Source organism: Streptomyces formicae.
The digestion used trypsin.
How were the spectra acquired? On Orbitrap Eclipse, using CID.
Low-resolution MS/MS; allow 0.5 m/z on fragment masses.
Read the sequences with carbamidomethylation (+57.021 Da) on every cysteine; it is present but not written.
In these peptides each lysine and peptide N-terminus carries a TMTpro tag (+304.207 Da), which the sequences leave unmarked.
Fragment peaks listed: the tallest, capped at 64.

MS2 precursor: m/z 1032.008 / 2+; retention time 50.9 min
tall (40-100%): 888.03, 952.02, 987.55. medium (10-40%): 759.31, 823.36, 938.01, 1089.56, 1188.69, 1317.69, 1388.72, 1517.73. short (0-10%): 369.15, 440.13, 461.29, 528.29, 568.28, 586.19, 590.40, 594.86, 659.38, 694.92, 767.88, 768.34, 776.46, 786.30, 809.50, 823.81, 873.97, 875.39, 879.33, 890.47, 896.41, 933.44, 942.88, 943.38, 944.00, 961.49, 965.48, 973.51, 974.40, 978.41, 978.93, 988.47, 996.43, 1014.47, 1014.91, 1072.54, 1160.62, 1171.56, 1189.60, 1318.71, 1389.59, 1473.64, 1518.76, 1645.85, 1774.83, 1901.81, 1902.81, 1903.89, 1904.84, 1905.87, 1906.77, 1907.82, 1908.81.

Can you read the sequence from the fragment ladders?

From precursor m/z 1032.008 and charge 2+, the neutral mass comes to 2062.001 Da.

We read the b series from the N-terminus, starting from a proton (1.007):
b1 461.29: +460.28 = R with the terminal +304.21
b2 590.40: +129.11 = E
b3 776.46: +186.06 = W
b4 890.47: +114.01 = N
b5 961.49: +71.02 = A
b6 1089.56: +128.07 = Q
b7 1188.69: +99.13 = V
b8 1317.69: +129.00 = E
b9 1388.72: +71.03 = A
b10 1517.73: +129.01 = E
b11 1645.85: +128.12 = Q
b12 1774.83: +128.98 = E
b13 1902.81: +127.98 = Q
Beyond the last b ion, up to the whole peptide (MH+, less water): 142.19 = a gap consistent with A + A

Sequence with mass gaps: REWNAQVEAEQEQ[142.19 Da].

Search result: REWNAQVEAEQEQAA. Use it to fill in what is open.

Gap 142.19 -> AA (142.074)
Total: 2062.004 Da calculated, 2062.001 Da from the precursor.

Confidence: secure
Fragment matches: 875.39 y8; 1473.64 y13; 461.29 b1; 590.40 b2; 776.46 b3; 890.47 b4; 961.49 b5; 1089.56 b6; 1188.69 b7; 594.86 b7(2+); 1317.69 b8; 659.38 b8(2+); 1388.72 b9; 694.92 b9(2+); 1517.73 b10; 1645.85 b11; 823.36 b11(2+); 1774.83 b12; 888.03 b12(2+); 1902.81 b13; 952.02 b13(2+); 987.55 b14(2+); 528.29 y5-H2O; 759.31 b3-NH3; 1072.54 b6-NH3; 1171.56 b7-NH3; 1160.62 a7; 978.93 b14-NH3(2+) or b14-H2O(2+); 1189.60 b7 isotope; 1318.71 b8 isotope; 1389.59 b9 isotope; 1518.76 b10 isotope; 1903.89 b13 isotope